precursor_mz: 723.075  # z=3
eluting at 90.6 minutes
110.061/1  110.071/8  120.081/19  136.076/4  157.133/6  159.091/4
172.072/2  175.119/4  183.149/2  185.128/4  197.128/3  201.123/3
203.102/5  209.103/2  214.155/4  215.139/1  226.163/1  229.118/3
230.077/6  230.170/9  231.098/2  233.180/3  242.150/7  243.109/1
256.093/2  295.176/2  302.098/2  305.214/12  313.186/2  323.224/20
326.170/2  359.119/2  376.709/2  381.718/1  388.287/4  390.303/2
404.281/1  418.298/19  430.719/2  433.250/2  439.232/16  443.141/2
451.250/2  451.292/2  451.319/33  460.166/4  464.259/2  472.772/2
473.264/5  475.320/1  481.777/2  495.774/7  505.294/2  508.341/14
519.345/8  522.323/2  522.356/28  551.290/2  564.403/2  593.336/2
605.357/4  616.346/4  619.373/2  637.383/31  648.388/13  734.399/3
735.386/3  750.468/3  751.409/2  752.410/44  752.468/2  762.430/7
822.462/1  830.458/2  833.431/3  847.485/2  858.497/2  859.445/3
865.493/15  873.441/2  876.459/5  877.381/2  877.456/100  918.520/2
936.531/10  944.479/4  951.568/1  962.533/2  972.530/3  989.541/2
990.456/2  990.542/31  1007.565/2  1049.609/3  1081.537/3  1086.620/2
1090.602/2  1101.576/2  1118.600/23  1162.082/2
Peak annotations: 451.319 = y1; 226.163 = y1++; 522.356 = y2; 637.383 = y3; 752.410 = y4; 376.709 = y4++; 865.493 = y5; 433.250 = y5++; 936.531 = y6; 1049.609 = y7; 418.298 = b1; 519.345 = b2; 648.388 = b3; 762.430 = b4; 877.456 = b5; 990.542 = b6; 1118.600 = b7; 619.373 = y3-H2O; 734.399 = y4-H2O; 735.386 = y4-NH3; 847.485 = y5-H2O; 918.520 = y6-H2O; 751.409 = y11-H2O++; 859.445 = b5-H2O; 972.530 = b6-H2O; 1101.576 = b7-NH3; 390.303 = a1; 1090.602 = a7; 157.133 = internal IA-CO; 185.128 = internal IA; 201.123 = internal DI-CO; 203.102 = internal TE-CO; 214.155 = internal IQ-CO; 229.118 = internal DI; 230.077 = internal ND; 231.098 = internal TE; 242.150 = internal IQ; 302.098 = internal DDA; 313.186 = internal QIA; 359.119 = internal END; 460.166 = internal TEND; 305.214 = whole tag
Putative IDs:
1. [TMTpro]-ITENDIQIALDDAK[TMTpro]	near certain, 99%
PTMs: a TMTpro tag on the N-terminus and a TMTpro tag on K14; Chemical formula: C82[13C]14H161N19[15N]4O32; Explained intensity: 68%; Species: Homo sapiens

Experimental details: The sample is from Homo sapiens. The proteins were cleaved with trypsin. Instrument: Orbitrap Exploris 480; fragmentation: HCD.